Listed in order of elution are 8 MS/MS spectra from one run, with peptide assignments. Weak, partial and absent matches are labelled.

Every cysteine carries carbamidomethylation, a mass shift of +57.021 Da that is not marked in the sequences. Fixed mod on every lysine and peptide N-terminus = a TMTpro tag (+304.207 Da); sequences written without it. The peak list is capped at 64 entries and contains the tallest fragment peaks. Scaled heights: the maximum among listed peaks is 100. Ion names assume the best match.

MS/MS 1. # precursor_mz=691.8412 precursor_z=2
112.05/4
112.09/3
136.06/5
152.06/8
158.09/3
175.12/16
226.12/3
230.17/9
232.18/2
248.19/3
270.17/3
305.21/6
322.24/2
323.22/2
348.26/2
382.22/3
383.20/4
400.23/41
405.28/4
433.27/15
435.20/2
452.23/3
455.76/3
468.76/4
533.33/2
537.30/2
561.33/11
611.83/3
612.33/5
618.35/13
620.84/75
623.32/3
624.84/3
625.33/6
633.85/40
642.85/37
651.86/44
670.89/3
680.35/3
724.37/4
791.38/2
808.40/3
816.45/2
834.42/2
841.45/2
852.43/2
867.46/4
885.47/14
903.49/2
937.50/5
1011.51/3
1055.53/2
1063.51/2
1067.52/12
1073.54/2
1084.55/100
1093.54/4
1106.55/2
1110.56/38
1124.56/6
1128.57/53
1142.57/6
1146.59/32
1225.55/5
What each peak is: y1+ at 175.12; y3+ at 400.23; b1+ at 433.27; b2+ at 561.33; b3+ at 618.35; b5+ at 816.45; y1-NH3+ at 158.09; y3-H2O+ at 382.22; y3-NH3+ at 383.20; y7-H3PO4+ at 724.37; y8-H3PO4+ at 852.43; b6-H3PO4+ at 885.47; a1+ at 405.28; a2+ at 533.33; parent-H3PO4++ at 642.85; immonium R-NH3 at 112.09; tag ion at 305.21
Matches: {"QQGPTS[+79.9663]PQR": "near certain"}
Source protein: Mitogen-activated protein kinase-binding protein 1 (Mapkbp1, Q6NS57)
Observed mass: 1381.668 Da

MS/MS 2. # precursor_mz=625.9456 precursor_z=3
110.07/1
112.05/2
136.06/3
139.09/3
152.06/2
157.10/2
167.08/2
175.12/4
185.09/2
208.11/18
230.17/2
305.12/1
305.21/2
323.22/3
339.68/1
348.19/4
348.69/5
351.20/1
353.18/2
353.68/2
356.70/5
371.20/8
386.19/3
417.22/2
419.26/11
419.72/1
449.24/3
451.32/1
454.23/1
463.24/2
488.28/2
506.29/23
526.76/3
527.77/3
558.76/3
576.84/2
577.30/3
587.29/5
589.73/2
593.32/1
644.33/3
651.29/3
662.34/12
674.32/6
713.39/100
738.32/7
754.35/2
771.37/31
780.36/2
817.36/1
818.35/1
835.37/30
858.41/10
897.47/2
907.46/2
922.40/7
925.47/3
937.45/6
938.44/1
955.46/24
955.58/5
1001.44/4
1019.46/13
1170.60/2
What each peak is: y1+ at 175.12; y3+ at 417.22; y5+ at 651.29; y6+ at 738.32; y7+ at 835.37; y8+ at 922.40; y9+ at 1019.46; y10++ at 558.76; b1+ at 419.26; b2+ at 506.29; b3+ at 593.32; y5-CH4SO+ at 587.29; y6-CH4SO+ at 674.32; y7-CH4SO+ at 771.37; y7-H2O+ at 817.36; y7-NH3+ at 818.35; y8-CH4SO+ at 858.41; y9-CH4SO+ at 955.46; y9-H2O+ at 1001.44; y10-CH4SO++ at 526.76; b2-H2O+ at 488.28; b4-H3PO4+ at 662.34; tag ion at 305.21
Matches: {"NSSS[+79.9663]PPSPSSM[+15.9949]NQR": "near certain"}
Source protein: Interferon regulatory factor 2-binding protein 2 (Irf2bp2, E9Q1P8)
Observed mass: 1874.815 Da

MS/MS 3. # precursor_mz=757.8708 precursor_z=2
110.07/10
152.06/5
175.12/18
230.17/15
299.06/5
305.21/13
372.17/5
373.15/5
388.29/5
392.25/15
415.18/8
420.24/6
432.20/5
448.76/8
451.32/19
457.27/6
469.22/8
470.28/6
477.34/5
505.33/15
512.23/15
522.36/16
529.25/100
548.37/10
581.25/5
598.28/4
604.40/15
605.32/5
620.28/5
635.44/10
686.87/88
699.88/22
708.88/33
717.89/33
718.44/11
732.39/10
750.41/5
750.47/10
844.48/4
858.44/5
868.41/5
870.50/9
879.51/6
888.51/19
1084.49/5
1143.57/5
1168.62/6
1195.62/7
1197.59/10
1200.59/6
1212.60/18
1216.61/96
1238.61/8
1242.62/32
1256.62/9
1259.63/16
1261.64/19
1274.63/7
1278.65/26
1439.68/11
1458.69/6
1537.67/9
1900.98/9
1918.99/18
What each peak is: y1+ at 175.12; y3+ at 432.20; y4+ at 529.25; b1+ at 392.25; b2+ at 505.33; b3+ at 604.40; b4+ at 718.44; y3-NH3+ at 415.18; y4-NH3+ at 512.23; y5-H3PO4+ at 598.28; b6-H3PO4+ at 888.51; a2+ at 477.34; parent-H3PO4++ at 708.88; tag ion at 305.21
Matches: {"SIVNTS[+79.9663]PPCR": "near certain"}
Source protein: RNA-binding protein 33 (Rbm33, Q9CXK9)
Observed mass: 1513.727 Da

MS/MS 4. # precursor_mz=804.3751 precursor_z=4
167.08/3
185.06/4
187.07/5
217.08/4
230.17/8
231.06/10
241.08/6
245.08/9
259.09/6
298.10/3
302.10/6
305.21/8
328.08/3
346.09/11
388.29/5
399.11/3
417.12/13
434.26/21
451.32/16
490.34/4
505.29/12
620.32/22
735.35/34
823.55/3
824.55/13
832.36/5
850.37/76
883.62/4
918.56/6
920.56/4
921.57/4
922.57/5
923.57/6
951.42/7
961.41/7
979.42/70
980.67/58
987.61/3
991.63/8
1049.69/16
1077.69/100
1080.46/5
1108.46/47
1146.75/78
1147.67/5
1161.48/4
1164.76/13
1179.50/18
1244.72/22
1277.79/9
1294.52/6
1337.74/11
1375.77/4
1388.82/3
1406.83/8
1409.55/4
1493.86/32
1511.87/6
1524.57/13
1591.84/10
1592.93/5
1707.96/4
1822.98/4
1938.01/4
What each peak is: y1+ at 451.32; y2+ at 883.62; y3+ at 980.67; y4+ at 1147.67; y5+ at 1244.72; y6+ at 1375.77; y8+ at 1591.84; b1+ at 434.26; b2+ at 505.29; b3+ at 620.32; b4+ at 735.35; b5+ at 850.37; b6+ at 979.42; b7+ at 1108.46; b8+ at 1179.50; b9+ at 1294.52; b10+ at 1409.55; b11+ at 1524.57; y4-H3PO4+ at 1049.69; y5-H3PO4+ at 1146.75; y6-H3PO4+ at 1277.79; y7-H3PO4+ at 1406.83; y8-H3PO4+ at 1493.86; y9-H3PO4+ at 1592.93; y10-H3PO4+ at 1707.96; y11-H3PO4+ at 1822.98; y12-H3PO4+ at 1938.01; b5-H2O+ at 832.36; b6-H2O+ at 961.41; b8-H2O+ at 1161.48; a6+ at 951.42; a7+ at 1080.46; internal-AD at 187.07; internal-SE at 217.08; internal-DD at 231.06; internal-EE-H2O at 241.08; internal-DE at 245.08; internal-EE at 259.09; internal-ADD at 302.10; internal-DDD at 346.09; internal-ADDD at 417.12; tag ion at 305.21
Matches: {"EADDDEEADDDVSEMPS[+79.9663]PKK": "near certain"}
Source protein: DNA (cytosine-5)-methyltransferase 1 (Dnmt1, P13864)
Observed mass: 3213.471 Da

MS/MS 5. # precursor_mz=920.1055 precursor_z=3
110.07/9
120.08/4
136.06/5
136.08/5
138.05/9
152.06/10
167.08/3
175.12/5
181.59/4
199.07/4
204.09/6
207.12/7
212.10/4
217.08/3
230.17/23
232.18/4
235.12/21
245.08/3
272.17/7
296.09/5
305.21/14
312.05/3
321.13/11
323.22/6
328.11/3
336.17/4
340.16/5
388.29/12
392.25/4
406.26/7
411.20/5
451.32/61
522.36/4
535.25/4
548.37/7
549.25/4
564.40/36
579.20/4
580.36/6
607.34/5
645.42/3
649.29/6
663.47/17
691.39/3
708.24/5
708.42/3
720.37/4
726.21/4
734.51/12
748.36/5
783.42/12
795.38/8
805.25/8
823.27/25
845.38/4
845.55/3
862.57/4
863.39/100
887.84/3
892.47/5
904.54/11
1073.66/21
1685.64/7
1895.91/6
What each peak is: y1+ at 451.32; y2+ at 564.40; y3+ at 663.47; y4+ at 734.51; y5+ at 862.57; y7+ at 1073.66; y13+ at 1895.91; b1+ at 406.26; b2+ at 649.29; b3+ at 748.36; b4+ at 863.39; b6++ at 549.25; b10+ at 1685.64; y5-NH3+ at 845.55; b4-H2O+ at 845.38; a3+ at 720.37; internal-PH-CO at 207.12; internal-PN at 212.10; internal-ED-CO at 217.08; internal-PH at 235.12; internal-ED at 245.08; internal-PHT at 336.17; internal-PNQ at 340.16; internal-PNQA at 411.20; internal-PHTY[+79.9663] at 579.20; internal-PHTY[+79.9663]E at 708.24; internal-PHTY[+79.9663]ED at 823.27; immonium H at 110.07; immonium Y at 136.08; tag ion at 305.21
Matches: {"TY[+79.9663]VDPHTY[+79.9663]EDPNQAVLK": "likely", "TY[+79.9663]VDPHT[+79.9663]YEDPNQAVLK": "long shot"}
Same sequence; the site is what is uncertain.
Source protein: Ephrin type-A receptor 2 (Epha2, Q03145)
Observed mass: 2757.295 Da

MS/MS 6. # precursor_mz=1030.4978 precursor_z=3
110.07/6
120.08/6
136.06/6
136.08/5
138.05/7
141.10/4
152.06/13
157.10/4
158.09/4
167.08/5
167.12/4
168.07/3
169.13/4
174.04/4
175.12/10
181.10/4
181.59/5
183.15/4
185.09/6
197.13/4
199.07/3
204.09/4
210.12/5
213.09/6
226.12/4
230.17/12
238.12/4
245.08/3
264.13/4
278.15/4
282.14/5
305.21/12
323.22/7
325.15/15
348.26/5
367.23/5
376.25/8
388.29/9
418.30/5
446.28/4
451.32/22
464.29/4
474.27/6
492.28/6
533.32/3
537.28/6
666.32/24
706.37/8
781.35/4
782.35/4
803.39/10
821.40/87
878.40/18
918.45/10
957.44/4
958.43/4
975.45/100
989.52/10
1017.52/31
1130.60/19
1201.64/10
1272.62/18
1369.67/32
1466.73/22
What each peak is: y1+ at 175.12; y5+ at 537.28; y6+ at 666.32; y7+ at 781.35; y8+ at 878.40; y9+ at 975.45; y12+ at 1272.62; y13+ at 1369.67; y14+ at 1466.73; b1+ at 376.25; b5+ at 706.37; b6+ at 821.40; b7+ at 918.45; b8+ at 1017.52; b9+ at 1130.60; b10+ at 1201.64; y1-NH3+ at 158.09; y6-NH3++ at 325.15; y9-H2O+ at 957.44; y9-NH3+ at 958.43; b6-H2O+ at 803.39; a1+ at 348.26; a8+ at 989.52; internal-PS-CO at 157.10; internal-PS-H2O at 167.08; internal-PV-CO at 169.13; internal-PS at 185.09; internal-PV at 197.13; internal-DP at 213.09; internal-ED at 245.08; internal-PPS-H2O at 264.13; internal-PPS at 282.14; internal-PPPSI at 492.28; immonium F at 120.08; tag ion at 305.21
Matches: {"AGSGEDPVLAPSGT[+79.9663]PPPSIPPDETFGGR": "likely", "AGSGEDPVLAPS[+79.9663]GTPPPSIPPDETFGGR": "long shot"}
Same sequence; the site is what is uncertain.
Source protein: Proline-, glutamic acid- and leucine-rich protein 1 (Pelp1, Q9DBD5)
Observed mass: 3088.472 Da

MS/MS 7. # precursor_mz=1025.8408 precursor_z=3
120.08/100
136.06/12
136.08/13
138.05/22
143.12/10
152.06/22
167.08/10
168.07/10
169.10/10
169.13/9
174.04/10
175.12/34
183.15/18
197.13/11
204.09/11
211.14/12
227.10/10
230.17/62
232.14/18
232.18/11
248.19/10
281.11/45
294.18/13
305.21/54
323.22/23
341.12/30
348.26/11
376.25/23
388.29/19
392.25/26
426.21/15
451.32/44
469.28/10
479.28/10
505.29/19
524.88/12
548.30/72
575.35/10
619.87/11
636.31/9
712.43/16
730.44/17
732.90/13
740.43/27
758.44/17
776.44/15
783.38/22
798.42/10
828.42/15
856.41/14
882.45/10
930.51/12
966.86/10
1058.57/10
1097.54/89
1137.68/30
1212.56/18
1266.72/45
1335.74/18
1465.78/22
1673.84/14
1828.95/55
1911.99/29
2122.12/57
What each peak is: y1+ at 175.12; y2+ at 232.14; y6+ at 636.31; y7+ at 783.38; y8+ at 882.45; y11+ at 1097.54; y12+ at 1212.56; y15+ at 1828.95; b1+ at 392.25; b2+ at 479.28; b5+ at 856.41; y16-H3PO4+ at 1911.99; y18-H3PO4+ at 2122.12; b3-H3PO4+ at 548.30; b5-H3PO4+ at 758.44; a5+ at 828.42; immonium F at 120.08; tag ion at 305.21
Matches: {"SSS[+79.9663]PIPLT[+79.9663]PSKDGSAVFAGFEGR": "near certain"}
Source protein: MSL complex subunit 3 (Msl3, Q9WVG9)
Observed mass: 3074.501 Da

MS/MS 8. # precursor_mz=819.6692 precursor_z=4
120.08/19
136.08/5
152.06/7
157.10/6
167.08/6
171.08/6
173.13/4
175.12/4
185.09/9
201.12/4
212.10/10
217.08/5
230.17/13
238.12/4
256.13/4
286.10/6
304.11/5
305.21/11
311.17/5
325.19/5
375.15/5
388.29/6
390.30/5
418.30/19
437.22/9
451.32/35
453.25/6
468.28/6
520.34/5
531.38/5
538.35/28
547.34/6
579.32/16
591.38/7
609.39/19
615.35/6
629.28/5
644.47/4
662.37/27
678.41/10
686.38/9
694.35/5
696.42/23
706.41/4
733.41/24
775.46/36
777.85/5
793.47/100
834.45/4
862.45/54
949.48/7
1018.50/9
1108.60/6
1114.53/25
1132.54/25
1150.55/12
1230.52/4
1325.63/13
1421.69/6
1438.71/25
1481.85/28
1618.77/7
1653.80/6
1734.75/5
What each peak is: y1+ at 451.32; y2+ at 538.35; y3+ at 609.39; y4+ at 696.42; y5+ at 793.47; b1+ at 418.30; b2+ at 547.34; b3+ at 662.37; b4+ at 733.41; b5+ at 862.45; b6+ at 949.48; b8+ at 1230.52; y2-H2O+ at 520.34; y3-H2O+ at 591.38; y4-H2O+ at 678.41; y5-H2O+ at 775.46; b7-H3PO4+ at 1018.50; b8-H3PO4+ at 1132.54; a1+ at 390.30; a5+ at 834.45; internal-PS-CO at 157.10; internal-PS-H2O at 167.08; internal-SL-CO at 173.13; internal-PS at 185.09; internal-SL at 201.12; internal-NP at 212.10; internal-ES at 217.08; internal-PSA-H2O at 238.12; internal-PSA at 256.13; internal-STD-H2O at 286.10; internal-STD at 304.11; internal-PNL at 325.19; internal-STDA at 375.15; internal-PNLQ at 453.25; tag ion at 305.21
Matches: {"LEDAESS[+79.9663]NPNLQSLLSTDALPSASK": "toss-up", "LEDAESSNPNLQS[+79.9663]LLSTDALPSASK": "long shot", "LEDAESSNPNLQSLLS[+79.9663]TDALPSASK": "long shot", "LEDAESSNPNLQSLLST[+79.9663]DALPSASK": "long shot"}
Same sequence; the site is what is uncertain.
Source protein: Histone chaperone ASF1A (Asf1a, Q9CQE6)
Observed mass: 3274.648 Da

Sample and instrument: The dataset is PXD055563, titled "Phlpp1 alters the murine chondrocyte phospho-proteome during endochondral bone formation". In terms of species, the sample is from Mus musculus. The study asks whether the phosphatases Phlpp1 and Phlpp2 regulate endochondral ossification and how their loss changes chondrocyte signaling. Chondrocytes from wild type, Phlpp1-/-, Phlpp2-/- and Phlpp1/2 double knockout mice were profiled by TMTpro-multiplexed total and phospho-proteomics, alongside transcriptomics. Sample conditions: material: chondrocytes; extract: phosphopeptide enriched (Fe-NTA); fraction: 09. The peptides come from proteins digested with trypsin. Mass spectrometer used: Orbitrap Fusion Lumos.